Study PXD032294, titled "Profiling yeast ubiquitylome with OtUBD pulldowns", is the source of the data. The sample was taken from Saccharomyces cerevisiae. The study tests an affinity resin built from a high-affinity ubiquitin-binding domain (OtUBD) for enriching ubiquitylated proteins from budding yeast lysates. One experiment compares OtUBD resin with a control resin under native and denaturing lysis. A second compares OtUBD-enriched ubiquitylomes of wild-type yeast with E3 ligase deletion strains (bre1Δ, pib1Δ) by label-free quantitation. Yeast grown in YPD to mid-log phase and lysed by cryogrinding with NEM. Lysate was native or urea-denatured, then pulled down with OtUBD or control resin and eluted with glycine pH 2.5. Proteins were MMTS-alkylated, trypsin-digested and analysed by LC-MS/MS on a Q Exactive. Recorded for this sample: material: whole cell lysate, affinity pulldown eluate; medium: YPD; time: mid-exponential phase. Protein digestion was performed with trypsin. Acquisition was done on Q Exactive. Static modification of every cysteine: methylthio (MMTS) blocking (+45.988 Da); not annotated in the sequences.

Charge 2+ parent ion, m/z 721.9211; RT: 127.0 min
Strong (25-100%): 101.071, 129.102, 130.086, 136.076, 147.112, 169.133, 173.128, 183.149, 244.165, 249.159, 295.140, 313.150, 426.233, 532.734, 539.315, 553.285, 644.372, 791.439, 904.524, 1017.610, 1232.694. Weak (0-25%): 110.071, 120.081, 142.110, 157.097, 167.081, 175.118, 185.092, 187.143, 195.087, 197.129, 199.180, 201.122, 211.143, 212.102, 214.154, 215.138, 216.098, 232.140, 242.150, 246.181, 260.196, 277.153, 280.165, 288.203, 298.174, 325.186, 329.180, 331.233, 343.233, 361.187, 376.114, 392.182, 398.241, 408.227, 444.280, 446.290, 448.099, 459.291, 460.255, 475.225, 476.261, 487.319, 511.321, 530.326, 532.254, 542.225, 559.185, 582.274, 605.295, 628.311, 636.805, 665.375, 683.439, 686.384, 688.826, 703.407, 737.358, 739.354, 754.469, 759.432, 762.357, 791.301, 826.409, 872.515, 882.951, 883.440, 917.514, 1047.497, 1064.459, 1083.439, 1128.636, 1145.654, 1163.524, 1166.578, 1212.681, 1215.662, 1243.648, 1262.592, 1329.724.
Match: IPSQLIFNAQALK
Conf.: 0.99
PTMs: none; Molecular formula: C67H111N17O18; Share of listed intensity explained: 50%; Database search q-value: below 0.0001; Source protein: Nucleoporin NUP145 (NUP145, P49687); Position in protein: 1138-1150; Taxon: Saccharomyces cerevisiae; Observed mass: 1441.828 Da
Matched peaks: 791.439 -> y7, 904.524 -> y8, 147.112 -> y1, 426.233 -> b4, 1017.610 -> y9, 313.150 -> internal PSQ, 1232.694 -> y11, 129.102 -> y1-H2O, 539.315 -> b5, 130.086 -> y1-NH3, 183.149 -> a2, 295.140 -> internal PSQ-H2O, 101.071 -> imm(Q), 644.372 -> y6, 260.196 -> y2, 120.081 -> imm(F), 665.375 -> y12++, 211.143 -> b2, 331.233 -> y3, 511.321 -> a5, 530.326 -> y5, 329.180 -> internal SQL, 298.174 -> b3, 1145.654 -> y10, 398.241 -> a4, 1215.662 -> y11-NH3, 1128.636 -> y10-NH3, 280.165 -> b3-H2O, 408.227 -> b4-H2O, 686.384 -> internal PSQLIF, 459.291 -> y4